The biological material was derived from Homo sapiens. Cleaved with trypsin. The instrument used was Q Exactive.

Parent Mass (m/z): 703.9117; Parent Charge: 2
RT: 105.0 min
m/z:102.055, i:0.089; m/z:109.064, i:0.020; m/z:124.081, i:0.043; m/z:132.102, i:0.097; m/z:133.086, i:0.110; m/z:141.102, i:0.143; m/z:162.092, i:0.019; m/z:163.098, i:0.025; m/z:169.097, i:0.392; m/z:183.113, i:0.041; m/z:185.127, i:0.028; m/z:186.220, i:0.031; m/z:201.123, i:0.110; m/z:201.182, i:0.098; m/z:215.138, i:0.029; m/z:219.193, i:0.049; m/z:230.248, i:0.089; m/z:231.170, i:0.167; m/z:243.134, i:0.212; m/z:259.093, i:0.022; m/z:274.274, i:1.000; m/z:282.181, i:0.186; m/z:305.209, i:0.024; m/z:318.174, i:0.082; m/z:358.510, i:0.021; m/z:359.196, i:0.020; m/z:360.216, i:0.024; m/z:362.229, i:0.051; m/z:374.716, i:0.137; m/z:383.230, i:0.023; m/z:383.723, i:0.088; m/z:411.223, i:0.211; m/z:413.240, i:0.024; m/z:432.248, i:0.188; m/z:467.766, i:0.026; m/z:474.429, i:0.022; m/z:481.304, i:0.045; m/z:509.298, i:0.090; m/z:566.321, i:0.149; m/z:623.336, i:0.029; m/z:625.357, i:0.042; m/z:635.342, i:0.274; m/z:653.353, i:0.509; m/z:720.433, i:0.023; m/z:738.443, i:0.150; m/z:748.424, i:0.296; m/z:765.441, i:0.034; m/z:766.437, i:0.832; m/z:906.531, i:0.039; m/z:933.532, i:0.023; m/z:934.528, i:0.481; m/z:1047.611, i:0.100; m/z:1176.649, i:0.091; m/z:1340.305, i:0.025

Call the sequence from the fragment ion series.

In neutral form, the 2+ precursor at m/z 703.9117 has a mass of 1405.809 Da.

Take water plus a proton (19.018) as the start and read the y series from the C-terminus:
y1 132.102: +113.084 = L/I
y2 231.170: +99.068 = V
y3 360.216: +129.046 = E
Last y -> MH+ (whole peptide): 1046.60 = a gap that this step does not resolve

b series (read from the N-terminus; start 1.007, a proton):
b1 362.229: +361.222 = G with the terminal +304.21
b2 509.298: +147.069 = F
b3 566.321: +57.023 = G
b4 653.353: +87.032 = S
b5 766.437: +113.084 = L/I
b7 934.528: +168.091 = a gap that fits A + P (order open)
b8 1047.611: +113.083 = L/I
b9 1176.649: +129.038 = E
The last b ion falls 212.16 short of MH+ minus water, which corresponds to a gap that fits L/I + V (order open)

So far the sequence reads (itraq8)-GFGSL{168.091}LEVL, with masses in place of the unread parts. Each L may be isoleucine.

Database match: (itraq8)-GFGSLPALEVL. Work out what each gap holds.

168.091: PA, 168.090 by calculation
Its calculated mass is 1405.812 Da, and the precursor gives 1405.809.

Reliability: secure, 99%
Peak assignments: 132.10 y1, 231.17 y2, 360.22 y3, 362.23 b1, 509.30 b2, 566.32 b3, 653.35 b4, 766.44 b5, 934.53 b7, 1047.61 b8, 1176.65 b9, 635.34 b4-H2O, 748.42 b5-H2O, 481.30 a2, 625.36 a4, 738.44 a5, 906.53 a7, 141.10 int PA-CO, 169.10 int PA, 183.11 int SL-H2O, 185.13 int AL, 201.12 int SL, 215.14 int LE-CO, 243.13 int LE, 282.18 int LPA, 411.22 int PALE, 413.24 int ALEV, 102.06 imm. E, 305.21 tag ion